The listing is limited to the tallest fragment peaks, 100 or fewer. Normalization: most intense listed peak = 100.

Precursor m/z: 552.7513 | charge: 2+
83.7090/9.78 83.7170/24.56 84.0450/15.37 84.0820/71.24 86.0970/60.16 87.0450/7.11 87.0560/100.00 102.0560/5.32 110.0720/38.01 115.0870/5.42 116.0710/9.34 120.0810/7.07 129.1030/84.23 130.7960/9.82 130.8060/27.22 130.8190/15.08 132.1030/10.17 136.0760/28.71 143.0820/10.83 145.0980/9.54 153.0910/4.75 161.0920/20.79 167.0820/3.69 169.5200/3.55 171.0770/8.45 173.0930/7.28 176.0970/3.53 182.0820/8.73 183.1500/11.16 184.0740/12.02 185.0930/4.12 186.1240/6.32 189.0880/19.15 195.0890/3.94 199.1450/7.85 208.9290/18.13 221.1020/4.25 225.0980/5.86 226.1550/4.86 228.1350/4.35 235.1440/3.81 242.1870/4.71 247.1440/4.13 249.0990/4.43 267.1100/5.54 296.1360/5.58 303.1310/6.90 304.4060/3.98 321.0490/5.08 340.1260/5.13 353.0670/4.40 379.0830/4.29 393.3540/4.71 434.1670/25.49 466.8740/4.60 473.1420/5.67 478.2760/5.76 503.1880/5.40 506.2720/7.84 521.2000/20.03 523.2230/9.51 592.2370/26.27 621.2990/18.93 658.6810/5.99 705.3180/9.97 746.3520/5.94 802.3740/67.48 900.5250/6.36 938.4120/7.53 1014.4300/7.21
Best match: TSNPLASHDY (prob. 99%)
Modified residues: none
Chemical formula: C47H69N13O18
Calculated mass: 1103.4884 Da
Precursor error: -0.3 ppm
Explained intensity: 48%
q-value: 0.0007
Source protein: Endoplasmic reticulum-Golgi intermediate compartment protein 1 (ERGIC1, Q969X5)
Position in protein: 178-187
Organism: Homo sapiens
Observed mass: 1103.488 Da
Order taken from the database: T1-S2, H8-D9
Identified fragments:
immonium L/I 86.0970
immonium N 87.0560
immonium H 110.0720
immonium Y 136.0760
a2 161.0920
b2-H2O 171.0770
y1 182.0820
b2 189.0880
ASH internal 296.1360
b3 303.1310
SHD internal 340.1260
y3 434.1670
y4-H2O 503.1880
PLASH internal 506.2720
y4 521.2000
y5 592.2370
PLASHD internal 621.2990
y6 705.3180
y7 802.3740

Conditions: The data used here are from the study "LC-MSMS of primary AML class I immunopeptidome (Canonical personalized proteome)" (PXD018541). The biological source of the sample is Homo sapiens. The experiment did not involve protease digestion of the sample. The mass spectrometer used for acquisition was Q Exactive HF.